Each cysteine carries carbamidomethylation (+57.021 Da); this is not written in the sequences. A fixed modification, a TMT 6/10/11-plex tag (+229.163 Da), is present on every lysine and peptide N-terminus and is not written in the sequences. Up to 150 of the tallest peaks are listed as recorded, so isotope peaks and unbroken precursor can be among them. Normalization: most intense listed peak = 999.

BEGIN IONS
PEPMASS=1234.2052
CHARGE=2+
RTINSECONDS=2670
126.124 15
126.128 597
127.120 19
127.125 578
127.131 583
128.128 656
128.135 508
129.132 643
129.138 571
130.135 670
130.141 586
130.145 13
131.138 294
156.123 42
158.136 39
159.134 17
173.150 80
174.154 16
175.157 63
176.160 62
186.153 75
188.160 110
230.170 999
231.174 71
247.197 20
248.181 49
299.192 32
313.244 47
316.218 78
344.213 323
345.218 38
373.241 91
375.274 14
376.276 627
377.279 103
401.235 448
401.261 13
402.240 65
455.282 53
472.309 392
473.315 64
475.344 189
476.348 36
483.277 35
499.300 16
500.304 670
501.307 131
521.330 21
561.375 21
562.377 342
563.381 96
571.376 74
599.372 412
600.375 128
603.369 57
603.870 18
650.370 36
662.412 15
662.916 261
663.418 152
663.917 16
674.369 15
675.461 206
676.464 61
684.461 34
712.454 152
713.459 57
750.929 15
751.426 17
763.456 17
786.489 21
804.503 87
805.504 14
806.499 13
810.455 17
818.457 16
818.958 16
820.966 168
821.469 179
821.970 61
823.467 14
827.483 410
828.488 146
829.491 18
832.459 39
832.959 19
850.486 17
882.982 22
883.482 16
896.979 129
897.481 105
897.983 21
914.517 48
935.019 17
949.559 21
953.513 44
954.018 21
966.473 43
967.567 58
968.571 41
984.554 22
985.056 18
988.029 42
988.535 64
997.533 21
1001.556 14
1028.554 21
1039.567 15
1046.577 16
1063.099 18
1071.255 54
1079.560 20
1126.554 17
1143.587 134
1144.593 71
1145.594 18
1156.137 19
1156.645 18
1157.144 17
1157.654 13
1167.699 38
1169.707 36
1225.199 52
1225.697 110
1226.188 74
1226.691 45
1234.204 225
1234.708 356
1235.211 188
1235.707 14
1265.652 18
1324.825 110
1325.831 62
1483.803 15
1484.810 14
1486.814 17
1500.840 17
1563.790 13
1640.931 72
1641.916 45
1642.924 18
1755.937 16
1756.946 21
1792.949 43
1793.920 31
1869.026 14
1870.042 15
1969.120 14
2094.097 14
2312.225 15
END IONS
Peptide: NGVVLDSNDKYEISVK
Posterior probability: 99%
Modifications: only the fixed ones
Formula: C101[13C]12H186N23[15N]3O34
Cleavages seen: 15 of 15
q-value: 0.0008
Protein match: Titin (Ttn, A2ASS6)
Taxon: Mus musculus
Residues whose order the peaks leave open: none
Peak assignments: reporter at 126.124; reporter at 126.128; reporter at 127.120; reporter at 127.125; reporter at 127.131; reporter at 128.128; reporter at 128.135; reporter at 129.132; reporter at 129.138; reporter at 130.135; reporter at 130.141; reporter at 130.145; reporter at 131.138; cleaved tag at 230.170; cleaved tag isotope at 231.174; a1 at 316.218; b1 at 344.213; b1 isotope at 345.218; a2 at 373.241; y1 at 376.276; y1 isotope at 377.279; b2 at 401.235; b2 isotope at 402.240; a3 at 472.309; a3 isotope at 473.315; y2 at 475.344; y2 isotope at 476.348; b3-NH3 at 483.277; b3 at 500.304; b3 isotope at 501.307; internal KY at 521.330; y3 at 562.377; y3 isotope at 563.381; a4 at 571.376; b4 at 599.372; b4 isotope at 600.375; internal KYE at 650.370; internal SNDK at 674.369; y4 at 675.461; y4 isotope at 676.464; a5 at 684.461; b5 at 712.454; b5 isotope at 713.459; b10++ at 750.929; b10++ isotope at 751.426; internal KYEI at 763.456; y5-H2O at 786.489; y5 at 804.503; y5 isotope at 805.504; b6-NH3 at 810.455; y10++ at 820.966; y10++ isotope at 821.469; y10++ 2nd isotope at 821.970; b6 at 827.483; b6 isotope at 828.488; b6 2nd isotope at 829.491; b11++ at 832.459; b11++ isotope at 832.959; b12++ at 896.979; b12++ isotope at 897.481; b12++ 2nd isotope at 897.983; b7 at 914.517; y12++ at 935.019; y6-H2O at 949.559; b13++ at 953.513; b13++ isotope at 954.018; y6 at 967.567; y6 isotope at 968.571; y13++ at 984.554; y13++ isotope at 985.056; b14-H2O++ at 988.029; b14-NH3++ at 988.535; b8 at 1028.554; b15++ at 1046.577; b9-NH3 at 1126.554; b9 at 1143.587; b9 isotope at 1144.593; b9 2nd isotope at 1145.594; precursor-H2O++ at 1225.199; precursor-NH3++ at 1225.697; precursor++ at 1234.204; precursor++ isotope at 1234.708; precursor++ 2nd isotope at 1235.211; precursor++ 3rd isotope at 1235.707; y7 at 1324.825; y7 isotope at 1325.831; b10-NH3 at 1483.803; b10-NH3 isotope at 1484.810; b10 at 1500.840; y10 at 1640.931; y11 at 1755.937; y11 isotope at 1756.946; b12 at 1792.949; y12 at 1869.026; y12 isotope at 1870.042

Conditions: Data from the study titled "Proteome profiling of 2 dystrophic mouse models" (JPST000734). Species sampled: Mus musculus. Sample details: strain: C57BL/6 background; material: tibialis anterior muscle; health: mixed: healthy and Duchenne muscular dystrophy models; time: 16 weeks of age; multiplexed genotypes: wild type, mdx, mdx52 (3 mice each); fraction: IEF fraction 59. The peptides result from digestion with trypsin. Spectra were acquired by HCD fragmentation; the instrument was Q Exactive.